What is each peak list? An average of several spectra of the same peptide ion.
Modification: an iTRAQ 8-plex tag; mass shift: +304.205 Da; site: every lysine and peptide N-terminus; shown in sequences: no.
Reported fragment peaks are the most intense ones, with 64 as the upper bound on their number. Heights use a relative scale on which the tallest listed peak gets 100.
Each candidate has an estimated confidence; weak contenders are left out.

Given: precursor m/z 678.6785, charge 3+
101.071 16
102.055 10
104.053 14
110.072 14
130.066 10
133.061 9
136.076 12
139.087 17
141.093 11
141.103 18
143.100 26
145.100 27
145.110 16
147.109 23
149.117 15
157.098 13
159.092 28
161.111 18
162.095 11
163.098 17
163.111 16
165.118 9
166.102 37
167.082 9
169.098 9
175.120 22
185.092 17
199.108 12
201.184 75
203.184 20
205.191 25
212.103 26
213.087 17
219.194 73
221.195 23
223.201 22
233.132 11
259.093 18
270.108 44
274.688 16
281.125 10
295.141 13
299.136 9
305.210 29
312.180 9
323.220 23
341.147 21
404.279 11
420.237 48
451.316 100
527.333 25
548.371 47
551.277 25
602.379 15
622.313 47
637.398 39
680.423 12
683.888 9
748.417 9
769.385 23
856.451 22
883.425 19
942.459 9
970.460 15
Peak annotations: 451.316 -> y1 +K, 637.398 -> y2 +W, 420.237 -> b1 +D, 551.277 -> b2 +M, 622.313 -> b3 +A, 769.385 -> b4 +F, 883.425 -> b5 +N, 970.460 -> b6 +S, 748.417 -> y3-H2O, 942.459 -> a6, 281.125 -> int(NSP-H2O), 299.136 -> int(NSP), 102.055 -> immonium E, 104.053 -> immonium M, 159.092 -> immonium W, 305.210 -> cleaved tag
ID: DMAFNSPNSEWK (confidence 99%)
PTMs: only the fixed ones
Formula: C76[13C]14H136N22[15N]2O27S
Share of listed intensity explained: 31%
Backbone bonds with an ion: 8 of 11
Taxon: Escherichia coli

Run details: The biological material was derived from Escherichia coli. Frag. method: HCD.